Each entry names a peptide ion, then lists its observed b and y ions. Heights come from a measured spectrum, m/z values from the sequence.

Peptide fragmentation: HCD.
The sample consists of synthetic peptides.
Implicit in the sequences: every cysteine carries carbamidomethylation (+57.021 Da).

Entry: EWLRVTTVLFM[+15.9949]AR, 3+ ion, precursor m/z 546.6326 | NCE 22
175.12	2	y1
246.16	5	y2
270.63	11	y4²⁺
316.13	2	b2
327.18	31	y5²⁺
376.71	9	y6²⁺
393.19	17	y3
443.74	2	b7²⁺
493.28	7	b8²⁺
540.26	100	y4
549.82	3	b9²⁺
605.34	8	y10²⁺
653.34	90	y5
661.88	17	y11²⁺
752.41	20	y6
785.43	3	b6
853.46	14	y7
886.48	15	b7
954.51	2	y8
985.55	20	b8
1098.63	2	b9

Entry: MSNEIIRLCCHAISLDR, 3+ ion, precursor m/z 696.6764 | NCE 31
175.12	64	y1
219.08	15	b2
406.22	5	y7²⁺
462.17	12	b4
490.26	29	y4
566.26	6	y9²⁺
603.35	51	y5
639.29	5	b10²⁺
674.38	54	y6
700.85	22	y11²⁺
707.82	16	b11²⁺
743.34	25	b12²⁺
757.39	59	y12²⁺
811.44	8	y7
813.93	35	y13²⁺
844.43	19	b7
878.45	31	y14²⁺
935.47	70	y15²⁺
971.47	18	y8
978.99	100	y16²⁺

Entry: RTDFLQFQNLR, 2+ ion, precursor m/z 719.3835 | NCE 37
175.12	83	y1
258.16	10	b2
288.20	12	y2
317.17	6	b5²⁺
373.18	100	b3
381.20	5	b6²⁺
402.25	8	y3
454.73	3	b7²⁺
518.76	1	b8²⁺
520.25	21	b4
530.30	8	y4
575.79	1	b9²⁺
632.33	2	b10²⁺
633.34	24	b5
677.37	15	y5
761.39	38	b6
805.43	16	y6
908.46	12	b7
918.52	12	y7
1036.52	10	b8
1065.58	45	y8
1150.56	13	b9
1180.61	14	y9
1263.65	5	b10
1281.66	16	y10

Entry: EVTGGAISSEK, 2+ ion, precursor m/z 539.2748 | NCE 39
147.11	22	y1
229.12	25	b2
276.16	18	y2
363.19	44	y3
450.22	100	y4
563.30	42	y5
634.34	18	y6
691.36	40	y7
748.38	74	y8
849.43	69	y9

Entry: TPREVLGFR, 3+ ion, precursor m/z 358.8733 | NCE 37
161.60	1	y2²⁺
175.12	55	y1
178.11	7	b3²⁺
199.11	2	b2
242.63	6	b4²⁺
246.65	1	y4²⁺
292.16	1	b5²⁺
322.19	11	y2
355.21	28	b3
379.21	100	y3
438.76	7	y7²⁺
484.25	42	b4
487.28	33	y8²⁺
492.29	35	y4
583.32	16	b5
591.36	8	y5
720.40	10	y6
753.43	1	b7

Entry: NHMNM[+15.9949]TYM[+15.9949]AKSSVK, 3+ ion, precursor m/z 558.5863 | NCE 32
147.11	100	y1
252.11	89	b2
322.62	37	b5²⁺
383.15	43	b3
420.25	36	y4
589.28	26	y10²⁺
619.38	84	y6
745.28	41	b6
766.41	56	y7
780.35	24	y13²⁺

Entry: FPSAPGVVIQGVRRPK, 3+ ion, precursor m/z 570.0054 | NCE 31
147.11	4	y1
244.17	1	y2
245.13	9	b2
332.16	4	b3
400.27	1	y3
403.20	5	b4
420.76	1	y7²⁺
477.30	1	y8²⁺
526.84	2	y9²⁺
576.37	2	y10²⁺
604.88	9	y11²⁺
653.41	100	y12²⁺
656.34	1	b7
688.93	24	y13²⁺
732.44	82	y14²⁺
755.41	1	b8
780.97	20	y15²⁺

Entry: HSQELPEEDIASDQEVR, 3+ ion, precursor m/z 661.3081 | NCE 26
175.12	13	y1
274.19	14	y2
482.20	12	b4
531.29	16	y4
533.23	19	b9²⁺
595.28	67	b5
625.29	9	b11²⁺
646.32	14	y5
733.35	68	y6
804.38	100	y7
821.38	17	b7
917.47	11	y8
950.42	15	b8
1032.50	9	y9
1065.45	90	b9
1178.53	13	b10
1387.63	9	y12

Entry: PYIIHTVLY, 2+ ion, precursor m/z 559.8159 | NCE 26
182.08	45	y1
261.12	32	b2
295.17	84	y2
312.68	3	b5²⁺
363.20	39	b6²⁺
374.21	14	b3
394.23	3	y3
412.74	95	b7²⁺
469.28	100	b8²⁺
487.29	6	b4
495.28	3	y4
624.35	13	b5
632.34	12	y5
725.40	12	b6
745.42	9	y6
824.47	49	b7
858.51	21	y7
937.55	25	b8
1021.57	14	y8

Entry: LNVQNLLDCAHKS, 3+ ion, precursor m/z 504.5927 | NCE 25
228.13	70	b2
234.14	12	y2
301.64	2	y5²⁺
327.20	14	b3
359.15	6	y6²⁺
371.20	9	y3
415.69	7	y7²⁺
442.24	5	y4
455.26	7	b4
472.24	9	y8²⁺
529.26	31	y9²⁺
569.30	14	b5
593.29	43	y10²⁺
602.27	14	y5
642.82	100	y11²⁺
682.39	9	b6
699.84	67	y12²⁺
717.30	45	y6
830.38	30	y7
943.47	5	y8
1057.51	17	y9
1185.57	2	y10